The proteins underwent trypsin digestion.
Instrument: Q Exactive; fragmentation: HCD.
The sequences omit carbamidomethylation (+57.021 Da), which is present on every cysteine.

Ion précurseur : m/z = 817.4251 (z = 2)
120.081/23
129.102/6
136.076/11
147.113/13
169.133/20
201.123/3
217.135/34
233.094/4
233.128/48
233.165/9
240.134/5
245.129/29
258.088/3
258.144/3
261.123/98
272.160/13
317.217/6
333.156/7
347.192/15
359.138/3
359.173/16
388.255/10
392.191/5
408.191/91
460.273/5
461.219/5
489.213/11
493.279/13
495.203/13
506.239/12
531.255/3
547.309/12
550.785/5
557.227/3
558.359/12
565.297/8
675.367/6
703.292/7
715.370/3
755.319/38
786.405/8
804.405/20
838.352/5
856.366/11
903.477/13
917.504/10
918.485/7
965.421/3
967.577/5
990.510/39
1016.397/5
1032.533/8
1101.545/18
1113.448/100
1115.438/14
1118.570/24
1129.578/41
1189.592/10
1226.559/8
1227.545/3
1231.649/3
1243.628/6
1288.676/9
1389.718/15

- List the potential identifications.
  LMTGLQSVEQSIAEK
Probability correct: 99%

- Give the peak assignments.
  129.102: y1-H2O; 147.113: y1; 217.135: a2; 245.129: b2; 258.144: y2-H2O; 272.160: TGL internal; 347.192: y3; 460.273: y4; 547.309: y5; 550.785: y10-H2O²⁺; 675.367: y6; 786.405: y7-H2O; 804.405: y7; 903.477: y8; 990.510: y9; 1101.545: y10-NH3; 1118.570: y10; 1231.649: y11; 1288.676: y12; 1389.718: y13

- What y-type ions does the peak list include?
  y1, y3, y4, y5, y6, y7, y8, y9, y10, y11, y12 and y13.

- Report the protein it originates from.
  Ribosome biogenesis protein BMS1 (BMS1, Q08965), residues 396 to 410.

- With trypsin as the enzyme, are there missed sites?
  Zero.